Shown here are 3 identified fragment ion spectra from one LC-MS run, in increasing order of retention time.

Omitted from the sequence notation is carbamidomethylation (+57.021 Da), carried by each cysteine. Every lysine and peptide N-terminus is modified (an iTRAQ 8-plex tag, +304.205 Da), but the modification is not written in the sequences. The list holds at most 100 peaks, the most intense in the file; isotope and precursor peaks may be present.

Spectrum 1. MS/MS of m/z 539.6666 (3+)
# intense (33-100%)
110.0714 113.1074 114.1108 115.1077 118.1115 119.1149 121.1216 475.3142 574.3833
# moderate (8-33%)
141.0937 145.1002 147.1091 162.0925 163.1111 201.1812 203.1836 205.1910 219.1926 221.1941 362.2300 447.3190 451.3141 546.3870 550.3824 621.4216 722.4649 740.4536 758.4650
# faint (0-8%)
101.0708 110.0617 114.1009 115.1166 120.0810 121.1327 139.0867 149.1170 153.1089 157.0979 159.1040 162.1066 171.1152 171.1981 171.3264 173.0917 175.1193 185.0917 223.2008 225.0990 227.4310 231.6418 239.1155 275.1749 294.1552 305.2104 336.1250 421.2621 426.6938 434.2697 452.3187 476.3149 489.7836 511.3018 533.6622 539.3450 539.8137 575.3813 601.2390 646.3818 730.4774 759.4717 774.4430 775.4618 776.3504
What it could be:
1) GLVPSHTAVK, probability 99%
Elemental formula: C59[13C]14H125N19[15N]2O19 | Theoretical neutral mass: 1615.9871 Da | Order not fixed by the main ion series: P4-S5
Fragment ions: 110.0714 imm(H), 113.1074 reporter ion, 114.1108 reporter ion, 115.1077 reporter ion, 115.1166 reporter ion, 118.1115 reporter ion, 119.1149 reporter ion, 121.1216 reporter ion, 173.0917 TA internal, 185.0917 PS internal, 305.2104 tag ion, 362.2300 b1, 421.2621 y5-18^2+, 447.3190 a2, 451.3141 y1, 452.3187 y1 isotope, 475.3142 b2, 476.3149 b2 isotope, 489.7836 b7-18^2+, 533.6622 precursor-18^3+, 546.3870 a3, 550.3824 y2, 574.3833 b3, 575.3813 b3 isotope, 621.4216 y3, 722.4649 y4, 740.4536 b5-18, 758.4650 b5, 759.4717 b5 isotope

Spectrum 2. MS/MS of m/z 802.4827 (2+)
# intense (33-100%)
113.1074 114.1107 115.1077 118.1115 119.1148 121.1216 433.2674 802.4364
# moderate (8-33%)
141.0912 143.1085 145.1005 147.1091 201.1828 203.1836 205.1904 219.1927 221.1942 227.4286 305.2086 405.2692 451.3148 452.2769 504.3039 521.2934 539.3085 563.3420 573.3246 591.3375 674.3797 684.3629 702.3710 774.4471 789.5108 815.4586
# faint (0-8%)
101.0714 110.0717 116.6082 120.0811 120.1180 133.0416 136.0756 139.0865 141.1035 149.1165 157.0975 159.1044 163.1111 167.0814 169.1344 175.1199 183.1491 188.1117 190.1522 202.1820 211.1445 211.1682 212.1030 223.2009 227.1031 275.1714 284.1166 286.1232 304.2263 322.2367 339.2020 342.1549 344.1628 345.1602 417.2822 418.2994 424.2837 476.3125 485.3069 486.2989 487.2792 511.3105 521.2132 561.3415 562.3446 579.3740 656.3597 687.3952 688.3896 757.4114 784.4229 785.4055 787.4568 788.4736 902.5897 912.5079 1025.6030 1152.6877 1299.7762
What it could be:
1) FSYLPIQK, probability 99%
Elemental formula: C63[13C]14H122N16[15N]2O18 | Theoretical neutral mass: 1602.9595 Da | Order not fixed by the main ion series: none
Fragment ions: 101.0714 imm(Q), 113.1074 reporter ion, 114.1107 reporter ion, 115.1077 reporter ion, 118.1115 reporter ion, 119.1148 reporter ion, 120.1180 reporter ion, 121.1216 reporter ion, 136.0756 imm(Y), 305.2086 tag ion, 339.2020 PIQ internal, 424.2837 a1, 451.3148 y1, 452.2769 b1, 511.3105 a2, 521.2934 b2-18, 539.3085 b2, 562.3446 y2-17, 579.3740 y2, 674.3797 a3, 684.3629 b3-18, 702.3710 b3, 787.4568 a4, 789.5108 y4, 815.4586 b4, 902.5897 y5, 912.5079 b5, 1025.6030 b6, 1152.6877 y7

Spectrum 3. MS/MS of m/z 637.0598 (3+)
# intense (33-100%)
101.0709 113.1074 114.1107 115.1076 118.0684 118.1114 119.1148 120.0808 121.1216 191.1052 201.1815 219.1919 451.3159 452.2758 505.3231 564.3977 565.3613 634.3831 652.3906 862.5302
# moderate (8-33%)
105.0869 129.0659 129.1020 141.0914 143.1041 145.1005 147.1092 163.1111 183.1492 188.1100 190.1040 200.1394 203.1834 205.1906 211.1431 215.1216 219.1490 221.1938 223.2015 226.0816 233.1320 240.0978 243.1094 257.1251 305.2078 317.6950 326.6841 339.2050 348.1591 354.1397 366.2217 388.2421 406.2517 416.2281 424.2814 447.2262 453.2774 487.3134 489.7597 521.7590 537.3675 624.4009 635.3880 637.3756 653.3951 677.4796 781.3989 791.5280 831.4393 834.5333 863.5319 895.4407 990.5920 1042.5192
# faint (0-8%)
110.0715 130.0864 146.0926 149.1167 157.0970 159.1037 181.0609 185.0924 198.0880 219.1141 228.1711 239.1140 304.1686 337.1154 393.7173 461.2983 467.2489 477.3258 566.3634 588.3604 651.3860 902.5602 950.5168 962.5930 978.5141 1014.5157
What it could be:
1) FLSPLQQNLLK, probability 99%
Elemental formula: C75[13C]14H149N21[15N]2O22 | Theoretical neutral mass: 1908.1658 Da | Order not fixed by the main ion series: P4-L5
Fragment ions: 101.0709 imm(Q), 113.1074 reporter ion, 114.1107 reporter ion, 115.1076 reporter ion, 118.1114 reporter ion, 119.1148 reporter ion, 121.1216 reporter ion, 305.2078 tag ion, 424.2814 a1, 451.3159 y1, 452.2758 b1, 453.2774 b1 isotope, 537.3675 a2, 564.3977 y2, 565.3613 b2, 566.3634 b2 isotope, 624.4009 a3, 634.3831 b3-18, 635.3880 b3-18 isotope, 652.3906 b3, 653.3951 b3 isotope, 677.4796 y3, 791.5280 y4, 834.5333 a5, 862.5302 b5, 863.5319 b5 isotope, 902.5602 y5-17, 962.5930 a6, 990.5920 b6

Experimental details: Material from Capra hircus was analysed. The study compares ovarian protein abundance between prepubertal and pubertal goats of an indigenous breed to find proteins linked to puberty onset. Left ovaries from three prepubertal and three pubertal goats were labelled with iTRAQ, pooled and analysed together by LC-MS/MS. Experimental condition: strain: Anhui white goat; material: ovary; itraq mix: prepubertal and pubertal ovaries. The enzyme used for digestion was trypsin. Acquisition was done on Q Exactive HF.